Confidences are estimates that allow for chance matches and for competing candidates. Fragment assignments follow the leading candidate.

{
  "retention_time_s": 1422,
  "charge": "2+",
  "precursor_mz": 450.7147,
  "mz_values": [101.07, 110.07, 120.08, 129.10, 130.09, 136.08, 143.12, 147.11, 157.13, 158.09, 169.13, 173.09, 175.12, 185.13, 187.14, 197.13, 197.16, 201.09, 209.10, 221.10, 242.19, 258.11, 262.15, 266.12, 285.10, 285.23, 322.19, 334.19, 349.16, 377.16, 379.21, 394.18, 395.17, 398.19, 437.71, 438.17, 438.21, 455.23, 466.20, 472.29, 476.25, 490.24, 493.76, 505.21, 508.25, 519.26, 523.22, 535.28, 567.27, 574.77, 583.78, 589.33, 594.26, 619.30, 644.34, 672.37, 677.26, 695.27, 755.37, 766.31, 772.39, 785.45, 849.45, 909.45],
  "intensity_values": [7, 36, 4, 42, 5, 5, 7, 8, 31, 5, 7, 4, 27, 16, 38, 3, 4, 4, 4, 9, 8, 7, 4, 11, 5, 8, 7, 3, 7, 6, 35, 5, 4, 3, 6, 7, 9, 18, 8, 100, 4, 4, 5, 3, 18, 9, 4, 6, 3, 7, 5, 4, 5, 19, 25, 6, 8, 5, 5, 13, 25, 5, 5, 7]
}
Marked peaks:
- 175.12: y1 +R
- 322.19: y2 +F
- 379.21: y3 +G
- 508.25: y4 +E
- 242.19: b2 +KI
- 158.09: y1-NH3
- 490.24: y4-H2O
- 120.08: immonium F
Ranked matches:
  KIC[Trioxidation]EGFR 40%

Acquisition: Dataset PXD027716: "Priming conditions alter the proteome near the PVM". Sample organism: Mus musculus. Experimental condition: strain: T. gondii ME49 expressing GFP and luciferase; material: bone marrow-derived dendritic cells; treatment: Toxoplasma gondii infection; time: 2 h post-infection. Enzyme used for proteolysis: trypsin. MS2 spectra: HCD, acquired on Q Exactive HF.